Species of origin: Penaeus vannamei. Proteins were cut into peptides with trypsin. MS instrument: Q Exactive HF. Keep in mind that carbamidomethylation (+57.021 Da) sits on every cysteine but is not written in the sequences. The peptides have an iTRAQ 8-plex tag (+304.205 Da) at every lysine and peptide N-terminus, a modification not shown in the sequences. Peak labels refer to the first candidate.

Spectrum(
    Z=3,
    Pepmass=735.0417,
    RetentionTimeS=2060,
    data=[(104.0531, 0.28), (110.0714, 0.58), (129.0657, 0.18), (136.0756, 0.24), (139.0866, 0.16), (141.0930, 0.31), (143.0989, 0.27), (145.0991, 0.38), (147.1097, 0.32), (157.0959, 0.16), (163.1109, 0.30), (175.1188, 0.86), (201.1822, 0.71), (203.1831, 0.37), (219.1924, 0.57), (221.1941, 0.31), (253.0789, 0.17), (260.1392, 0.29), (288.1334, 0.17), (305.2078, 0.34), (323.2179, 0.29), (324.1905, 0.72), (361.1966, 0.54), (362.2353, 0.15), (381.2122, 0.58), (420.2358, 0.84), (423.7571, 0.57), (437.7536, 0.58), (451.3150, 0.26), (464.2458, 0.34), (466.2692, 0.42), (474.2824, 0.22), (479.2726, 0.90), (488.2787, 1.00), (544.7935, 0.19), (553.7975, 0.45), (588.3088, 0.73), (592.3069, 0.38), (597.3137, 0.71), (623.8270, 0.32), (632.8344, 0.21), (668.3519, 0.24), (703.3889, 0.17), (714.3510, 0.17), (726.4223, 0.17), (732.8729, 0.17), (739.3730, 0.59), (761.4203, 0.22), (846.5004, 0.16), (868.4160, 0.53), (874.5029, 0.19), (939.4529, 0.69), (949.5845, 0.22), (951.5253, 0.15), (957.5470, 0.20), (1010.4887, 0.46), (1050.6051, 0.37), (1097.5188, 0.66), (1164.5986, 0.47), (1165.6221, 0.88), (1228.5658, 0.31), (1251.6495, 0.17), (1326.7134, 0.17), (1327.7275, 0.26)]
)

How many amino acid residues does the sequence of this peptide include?
Peptide length = 17 residues.

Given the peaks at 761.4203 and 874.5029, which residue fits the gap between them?
The match is leucine or isoleucine (L/I): gap 113.0826, residue mass 113.0841.

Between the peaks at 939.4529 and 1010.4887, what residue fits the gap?
Observed difference: 71.0358. Matching residue: alanine (A). Residue mass: 71.0371.

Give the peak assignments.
{"y1": 175.1188, "y4": 464.2458, "y5": 592.3069, "y6": 739.3730, "y7": 868.4160, "y8": 939.4529, "y9": 1010.4887, "y10": 1097.5188, "y11": 1228.5658, "b3++": 324.1905, "b4": 761.4203, "b4++": 381.2122, "b5": 874.5029, "b5++": 437.7536, "b6++": 488.2787, "b7++": 553.7975, "b8++": 597.3137, "b9++": 632.8344, "b10++": 668.3519, "b11++": 732.8729, "b6-H2O": 957.5470, "b6-H2O++": 479.2726, "b7-H2O++": 544.7935, "b8-H2O++": 588.3088, "b9-H2O++": 623.8270, "imm. M": 104.0531}

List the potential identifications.
RADNLTMSAAEFQTTSR - 99%

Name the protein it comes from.
Putative vesicle-associated membrane protein 2 (C7M84_013146, A0A423SWS5), residues 55 to 71.

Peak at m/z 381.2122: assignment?
m/z 381.2122 is identified as b4++, representing the first 4 residues (RADN), charge 2+.

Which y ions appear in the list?
y1, y4, y5, y6, y7, y8, y9, y10 and y11.

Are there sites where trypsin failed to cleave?
No cut occurred after R1, so the count is 1.